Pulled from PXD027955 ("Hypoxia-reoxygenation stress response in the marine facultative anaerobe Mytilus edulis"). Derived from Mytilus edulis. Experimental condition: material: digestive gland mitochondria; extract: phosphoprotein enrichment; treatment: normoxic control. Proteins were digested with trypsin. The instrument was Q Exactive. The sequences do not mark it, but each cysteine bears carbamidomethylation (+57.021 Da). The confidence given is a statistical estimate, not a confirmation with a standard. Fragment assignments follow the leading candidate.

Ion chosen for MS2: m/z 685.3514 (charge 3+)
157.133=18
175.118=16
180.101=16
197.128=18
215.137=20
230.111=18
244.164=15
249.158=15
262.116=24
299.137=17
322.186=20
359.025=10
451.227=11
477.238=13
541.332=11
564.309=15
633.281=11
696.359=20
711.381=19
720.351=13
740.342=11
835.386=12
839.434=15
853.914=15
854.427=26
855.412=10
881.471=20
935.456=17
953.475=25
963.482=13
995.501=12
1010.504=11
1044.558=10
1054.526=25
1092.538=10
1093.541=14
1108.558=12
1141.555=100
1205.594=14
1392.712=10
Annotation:
* 175.118 = y1+ +R
* 477.238 = y4+ +STN
* 720.351 = y6+ +KD
* 835.386 = y7+ +D
* 963.482 = y8+ +K
* 1205.594 = y10+ +LE
* 696.359 = y12++ +SV
* 935.456 = y16++
* 157.133 = a2+
Sequence: ALYDTVSVLEKDKDSTNR (0.99)
Monoisotopic mass: 2053.0328 Da; Error: -0.2 ppm; Bonds covered: 8 of 17; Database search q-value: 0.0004; Protein: ubiquitinyl hydrolase 1 (MEDL_16829, A0A8S3R4V8); Residues: 830-847; Protein's organism: Mytilus edulis